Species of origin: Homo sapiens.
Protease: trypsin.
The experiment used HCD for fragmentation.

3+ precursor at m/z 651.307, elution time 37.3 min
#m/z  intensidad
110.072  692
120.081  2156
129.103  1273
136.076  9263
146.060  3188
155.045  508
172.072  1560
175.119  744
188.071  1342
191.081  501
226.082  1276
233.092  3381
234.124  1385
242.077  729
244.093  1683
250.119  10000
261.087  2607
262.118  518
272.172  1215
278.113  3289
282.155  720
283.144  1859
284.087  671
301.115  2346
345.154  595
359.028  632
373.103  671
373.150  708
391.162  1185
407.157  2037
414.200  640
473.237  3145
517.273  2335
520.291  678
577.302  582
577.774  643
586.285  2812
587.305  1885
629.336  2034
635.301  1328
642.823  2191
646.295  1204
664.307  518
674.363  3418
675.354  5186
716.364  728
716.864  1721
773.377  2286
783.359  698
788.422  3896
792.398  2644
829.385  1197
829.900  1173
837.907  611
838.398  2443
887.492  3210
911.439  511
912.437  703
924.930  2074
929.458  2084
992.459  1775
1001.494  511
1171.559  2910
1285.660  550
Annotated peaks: H immonium 110.07, F immonium 120.08, y(1)-H2O+ 129.10, Y immonium 136.08, internal-GN 172.07, internal-EN-H2O 226.08, internal-NF-CO 234.12, internal-EN 244.09, a(2)+ 250.12, b(2)-NH3+ 261.09, internal-NF 262.12, b(2)+ 278.11, internal-ENF-H2O 373.15, internal-ENF 391.16, b(3)+ 407.16, y(4)+ 473.24, y(10)-NH3++ 577.77, y(10)++ 586.29, y(5)+ 629.34, y(11)++ 642.82, y(12)++ 716.36, y(13)++ 773.38, y(6)+ 792.40, y(14)-NH3++ 829.39, y(14)++ 837.91, y(7)-H2O+ 911.44, y(7)-NH3+ 912.44, y(7)+ 929.46, y(10)+ 1171.56
Assignment: NYENFIGNAHYRPNDK
Confidence: 99%
Modified residues: none
Theoretical neutral mass: 1950.8973 Da
Share of listed intensity explained: 54%
Bonds covered: 9 of 15
From protein: Zinc finger protein 217 (ZNF217, O75362)
Taxon: Homo sapiens
Observed mass: 1950.899 Da
Stretches of unproven order: N1-Y2, G7-A9, P13-K16